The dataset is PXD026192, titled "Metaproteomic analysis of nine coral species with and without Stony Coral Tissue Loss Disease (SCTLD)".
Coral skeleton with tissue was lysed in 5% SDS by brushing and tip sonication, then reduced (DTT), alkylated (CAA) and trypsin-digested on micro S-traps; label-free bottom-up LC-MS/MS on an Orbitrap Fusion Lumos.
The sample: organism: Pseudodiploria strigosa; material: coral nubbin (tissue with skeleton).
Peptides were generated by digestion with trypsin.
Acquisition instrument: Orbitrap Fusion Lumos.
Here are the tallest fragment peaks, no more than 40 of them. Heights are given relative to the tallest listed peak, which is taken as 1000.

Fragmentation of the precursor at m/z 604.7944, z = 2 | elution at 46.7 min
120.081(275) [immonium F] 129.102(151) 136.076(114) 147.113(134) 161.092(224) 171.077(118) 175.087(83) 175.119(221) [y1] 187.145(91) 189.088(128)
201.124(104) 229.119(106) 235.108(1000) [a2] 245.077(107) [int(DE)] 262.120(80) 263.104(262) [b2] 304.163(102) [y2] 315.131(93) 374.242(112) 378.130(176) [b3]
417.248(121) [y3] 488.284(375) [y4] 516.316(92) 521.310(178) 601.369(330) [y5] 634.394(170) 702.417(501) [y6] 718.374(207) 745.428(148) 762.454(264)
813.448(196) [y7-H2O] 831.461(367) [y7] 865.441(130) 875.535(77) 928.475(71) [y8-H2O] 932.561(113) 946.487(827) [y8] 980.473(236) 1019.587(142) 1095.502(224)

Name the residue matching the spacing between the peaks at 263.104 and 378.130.
The residue matching the gap of 115.026 is aspartate (D), residue mass 115.027.

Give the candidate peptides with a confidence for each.
DFDETLALER
Confidence in the match: 99%

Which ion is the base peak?
m/z 235.108 is labelled a2, which refers to the first 2 residues (DF), charge 1+, minus CO.

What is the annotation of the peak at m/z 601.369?
The annotation at m/z 601.369 is y5, which stands for the last 5 residues (LALER), charge 1+.

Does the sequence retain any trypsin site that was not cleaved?
The peptide contains none.

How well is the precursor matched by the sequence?
Referenced to the computed m/z of 604.7933, the error is +1.8 ppm.